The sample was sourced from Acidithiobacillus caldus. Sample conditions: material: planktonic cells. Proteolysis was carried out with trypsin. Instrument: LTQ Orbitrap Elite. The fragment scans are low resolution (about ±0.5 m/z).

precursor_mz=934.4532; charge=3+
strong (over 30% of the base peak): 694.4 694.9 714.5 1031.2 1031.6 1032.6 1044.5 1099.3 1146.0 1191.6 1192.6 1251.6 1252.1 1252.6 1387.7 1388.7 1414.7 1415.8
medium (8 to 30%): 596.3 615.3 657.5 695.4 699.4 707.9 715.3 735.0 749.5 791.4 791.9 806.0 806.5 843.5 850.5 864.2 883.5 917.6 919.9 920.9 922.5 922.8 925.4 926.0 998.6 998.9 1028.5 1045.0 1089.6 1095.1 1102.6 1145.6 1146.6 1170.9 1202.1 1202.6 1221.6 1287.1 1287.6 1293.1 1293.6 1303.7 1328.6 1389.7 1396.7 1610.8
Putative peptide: WLVLFSHPADFTPVC[+57.0215]STEFMAFAK [0.99]
PTMs: carbamidomethylation on C15 | Calculated monoisotopic mass: 2800.3393 Da | Error: -0.6 ppm | Bond coverage: 11 of 23 | Protein: Peroxiredoxin (BAE27_01035, A0A1E7YS13) | Position in protein: 40-63 | Measured neutral mass: 2800.338 Da | Stretches of unproven order: W1-L2, F5-S6, P8-F11, P13-V14, S16-T17, F19-K24
Assigned peaks: b12 (1414.7); y12^2 (694.4); y9 (1031.6); b12+i (1415.8); y12 (1387.7); y10 (1191.6); b18^2 (1044.5); y22^2 (1251.6); y9+i (1032.6); y12+i (1388.7); y10+i (1192.6); y6 (714.5); y18^2 (1028.5); y21^2 (1202.1); y7 (843.5); y20^2 (1145.6); b7 (883.5); y10^2 (596.3); b11^2 (657.5); b12^2 (707.9); b12-18 (1396.7); b14^2 (806.0); y6+i (715.3); b14 (1610.8)